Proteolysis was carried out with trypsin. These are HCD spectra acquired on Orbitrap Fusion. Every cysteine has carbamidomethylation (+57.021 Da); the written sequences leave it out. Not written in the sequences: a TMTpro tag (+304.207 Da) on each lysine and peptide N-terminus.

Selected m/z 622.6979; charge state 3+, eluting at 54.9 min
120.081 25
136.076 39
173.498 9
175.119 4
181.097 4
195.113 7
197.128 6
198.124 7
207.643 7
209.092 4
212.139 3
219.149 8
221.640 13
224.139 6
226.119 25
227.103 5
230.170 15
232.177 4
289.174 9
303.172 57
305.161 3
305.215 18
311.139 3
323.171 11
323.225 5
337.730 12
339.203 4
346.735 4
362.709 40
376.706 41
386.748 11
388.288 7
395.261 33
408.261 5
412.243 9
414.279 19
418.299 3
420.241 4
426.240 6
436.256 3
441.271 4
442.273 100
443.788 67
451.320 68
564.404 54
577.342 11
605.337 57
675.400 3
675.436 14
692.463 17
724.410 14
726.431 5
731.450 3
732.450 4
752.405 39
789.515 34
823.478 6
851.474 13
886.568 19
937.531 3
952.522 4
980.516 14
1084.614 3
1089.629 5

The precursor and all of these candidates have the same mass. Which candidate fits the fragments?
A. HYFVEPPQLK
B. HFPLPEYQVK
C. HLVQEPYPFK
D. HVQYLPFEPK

HYFVEPPQLK, listed as A. Count the b and y ions that match: 17 for A, 3 for B, 4 for C and 3 for D.

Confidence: 99%
Ion assignments: 120.081 immonium F, 136.076 immonium Y, 195.113 int PP, 198.124 int PQ-CO, 209.092 int EP-H2O, 221.640 b1++, 226.119 int PQ, 227.103 int EP, 303.172 b2++, 305.215 tag ion, 311.139 int YF, 323.171 int PPQ, 339.203 int PQL, 346.735 y3++, 376.706 b3++, 386.748 y4-NH3++, 395.261 y4++, 414.279 a1, 426.240 b4++, 436.256 int PPQL, 442.273 b1, 443.788 y5++, 451.320 y1, 564.404 y2, 577.342 a2, 605.337 b2, 675.436 y3-NH3, 692.463 y3, 724.410 a3, 752.405 b3, 789.515 y4, 823.478 a4, 851.474 b4, 886.568 y5, 952.522 a5, 980.516 b5